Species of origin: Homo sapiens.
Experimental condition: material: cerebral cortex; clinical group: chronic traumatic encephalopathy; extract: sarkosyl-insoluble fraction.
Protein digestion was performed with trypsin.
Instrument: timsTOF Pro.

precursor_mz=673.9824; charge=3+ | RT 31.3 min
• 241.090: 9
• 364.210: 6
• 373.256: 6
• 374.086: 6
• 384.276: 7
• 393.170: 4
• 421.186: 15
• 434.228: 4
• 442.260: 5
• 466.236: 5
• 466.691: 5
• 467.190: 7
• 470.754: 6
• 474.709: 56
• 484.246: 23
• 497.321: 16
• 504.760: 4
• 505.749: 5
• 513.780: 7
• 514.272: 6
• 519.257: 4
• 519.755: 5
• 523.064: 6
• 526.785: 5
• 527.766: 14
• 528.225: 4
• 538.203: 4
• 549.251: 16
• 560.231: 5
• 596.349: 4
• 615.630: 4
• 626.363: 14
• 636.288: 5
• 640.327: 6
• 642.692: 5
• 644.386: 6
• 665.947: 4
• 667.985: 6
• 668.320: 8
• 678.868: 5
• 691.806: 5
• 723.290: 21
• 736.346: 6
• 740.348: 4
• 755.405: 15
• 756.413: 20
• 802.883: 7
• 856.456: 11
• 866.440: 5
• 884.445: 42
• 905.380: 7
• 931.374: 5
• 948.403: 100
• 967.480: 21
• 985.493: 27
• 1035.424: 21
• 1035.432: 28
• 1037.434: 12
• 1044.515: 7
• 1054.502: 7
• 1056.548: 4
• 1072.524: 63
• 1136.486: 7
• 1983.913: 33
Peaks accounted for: 421.186 = y3; 474.709 = y7 2+; 484.246 = b8-H2O 2+; 497.321 = b4; 527.766 = b9-H2O 2+; 528.225 = int PQC[Propionamide]Q; 549.251 = y4; 560.231 = y9-NH3 2+; 626.363 = b5; 640.327 = b11-H2O 2+; 667.985 = precursor-H2O 3+; 668.320 = precursor-H2O 3+ M+1; 723.290 = y5; 736.346 = b12 2+; 755.405 = b6; 856.456 = a7; 866.440 = b7-H2O; 884.445 = b7; 931.374 = y7-NH3; 948.403 = y7; 967.480 = b8-H2O; 985.493 = b8; 1035.432 = y8; 1054.502 = b9-H2O; 1072.524 = b9; 1136.486 = y9
Assignment: RILNEEETSPQC[Propionamide]QMDR [almost certain]
Modifications: propionamide on C12; Mass error: +5.1 ppm; Share of listed intensity explained: 67%; Bond coverage: 9 of 15; Protein: NCK-interacting protein with SH3 domain (NCKIPSD, Q9NZQ3); Residues: 689-704; Stretches of unproven order: R1-N4, P10-Q11, M14-R16